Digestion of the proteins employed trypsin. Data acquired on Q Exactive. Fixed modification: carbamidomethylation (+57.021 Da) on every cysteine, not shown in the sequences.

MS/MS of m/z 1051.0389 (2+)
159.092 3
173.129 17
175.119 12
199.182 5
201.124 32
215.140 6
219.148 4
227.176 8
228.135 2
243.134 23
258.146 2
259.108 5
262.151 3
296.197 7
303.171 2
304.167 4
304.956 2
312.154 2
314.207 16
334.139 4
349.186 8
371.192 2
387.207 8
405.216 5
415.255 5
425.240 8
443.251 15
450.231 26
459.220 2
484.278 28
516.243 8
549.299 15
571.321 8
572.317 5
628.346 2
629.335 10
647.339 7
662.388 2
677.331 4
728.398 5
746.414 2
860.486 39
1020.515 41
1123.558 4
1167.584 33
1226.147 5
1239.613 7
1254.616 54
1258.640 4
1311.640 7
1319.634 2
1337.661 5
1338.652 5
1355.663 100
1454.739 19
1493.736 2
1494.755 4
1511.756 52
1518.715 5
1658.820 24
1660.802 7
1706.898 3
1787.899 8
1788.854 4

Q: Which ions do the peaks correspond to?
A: y12 (1355.663), y11 (1254.616), y14 (1511.756), y9 (1020.515), y8 (860.486), y10 (1167.584), b2 (201.124), y4 (450.231), y15 (1658.820), int LE (243.134), y13 (1454.739), a2 (173.129), b3 (314.207), b4 (443.251), y5 (549.299), y1 (175.119), b6-H2O (629.335), y3 (349.186), b4-H2O (425.240), int LL (227.176), b3-H2O (296.197), b6 (647.339), int TL (215.140), b12 (1338.652), int FGVT (405.216), y12-H2O (1337.661), b7-H2O (728.398), int LL-CO (199.182), a4 (415.255), int EFG (334.139), int FGV (304.167), y2 (262.151), b7 (746.414), y6 (662.388), y14-H2O (1493.736), int GVT (258.146)

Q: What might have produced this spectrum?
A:
#1 SLLEFGVTSFCPTLVTSSR (99%)

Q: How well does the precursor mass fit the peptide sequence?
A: The error is +3.4 ppm relative to the theoretical m/z of 1051.0353.